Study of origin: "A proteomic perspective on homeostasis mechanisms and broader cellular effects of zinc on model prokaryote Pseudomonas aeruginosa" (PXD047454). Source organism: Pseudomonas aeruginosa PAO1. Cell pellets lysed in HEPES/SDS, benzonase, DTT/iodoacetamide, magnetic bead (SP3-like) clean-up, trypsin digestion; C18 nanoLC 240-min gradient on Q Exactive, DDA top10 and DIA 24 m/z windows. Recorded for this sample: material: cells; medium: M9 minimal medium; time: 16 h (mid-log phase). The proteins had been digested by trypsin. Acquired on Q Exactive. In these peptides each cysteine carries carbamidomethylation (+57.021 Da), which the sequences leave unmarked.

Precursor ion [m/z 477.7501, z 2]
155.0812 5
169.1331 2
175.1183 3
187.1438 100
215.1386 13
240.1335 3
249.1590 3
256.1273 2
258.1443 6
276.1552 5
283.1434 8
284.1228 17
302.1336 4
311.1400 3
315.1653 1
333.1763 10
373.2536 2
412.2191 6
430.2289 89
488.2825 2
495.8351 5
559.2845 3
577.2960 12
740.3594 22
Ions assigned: [(155.08, "internal PG"), (187.14, "a2"), (215.14, "b2"), (258.14, "y2-H2O"), (276.16, "y2"), (283.14, "internal YF-CO"), (284.12, "internal PGE"), (311.14, "internal YF"), (315.17, "y3-H2O"), (333.18, "y3"), (412.22, "y4-H2O"), (430.23, "y4"), (559.28, "y5-H2O"), (577.30, "y5"), (740.36, "y6")]
Interpretation: TLYFPGEK
Certainty: near certain
Intensity explained: 92% | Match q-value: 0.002 | Specificity: one end was not made by the enzyme